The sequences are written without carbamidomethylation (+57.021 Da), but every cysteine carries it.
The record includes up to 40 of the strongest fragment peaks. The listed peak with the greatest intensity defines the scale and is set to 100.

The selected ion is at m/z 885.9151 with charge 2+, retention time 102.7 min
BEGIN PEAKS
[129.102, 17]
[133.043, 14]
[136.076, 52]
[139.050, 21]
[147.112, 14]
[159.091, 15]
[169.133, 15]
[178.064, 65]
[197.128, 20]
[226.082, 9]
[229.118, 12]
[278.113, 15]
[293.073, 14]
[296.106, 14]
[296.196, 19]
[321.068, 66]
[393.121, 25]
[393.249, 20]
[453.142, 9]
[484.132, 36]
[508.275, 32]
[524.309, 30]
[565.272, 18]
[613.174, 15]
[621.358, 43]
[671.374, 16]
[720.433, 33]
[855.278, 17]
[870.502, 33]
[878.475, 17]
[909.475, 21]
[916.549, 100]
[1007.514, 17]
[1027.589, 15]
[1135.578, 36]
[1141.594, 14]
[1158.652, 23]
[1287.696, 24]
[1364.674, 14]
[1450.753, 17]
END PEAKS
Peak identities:
147.112 → y1
393.249 → y3
508.275 → y4
621.358 → y5
720.433 → y6
916.549 → y8
1158.652 → y10
1287.696 → y11
1450.753 → y12
321.068 → b2
484.132 → b3
613.174 → b4
855.278 → b6
129.102 → y1-H2O
1027.589 → y9-NH3
133.043 → a1
293.073 → a2
169.133 → internal PV-CO
197.128 → internal PV
229.118 → internal LD
296.196 → internal PVV
453.142 → internal CYE
524.309 → internal PVVLD
671.374 → internal PVVLDF
136.076 → imm Y
Best hit: CCYENQPVVLDFVK (0.99)
PTMs: only the fixed ones | Chemical formula: C78H119N19O24S2 | Precursor mass error: +2.2 ppm | Backbone bonds with an ion: 9 of 13 | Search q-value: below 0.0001 | Source protein: PEX11B (MEDL_18289, A0A8S3R3V8) | Observed mass: 1769.816 Da

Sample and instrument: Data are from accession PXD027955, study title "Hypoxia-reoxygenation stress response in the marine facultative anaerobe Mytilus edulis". In terms of species, the sample is from Mytilus edulis. Sample conditions: material: digestive gland mitochondria; extract: phosphoprotein enrichment; treatment: normoxic control. Enzyme: trypsin. The peptides were measured on Q Exactive.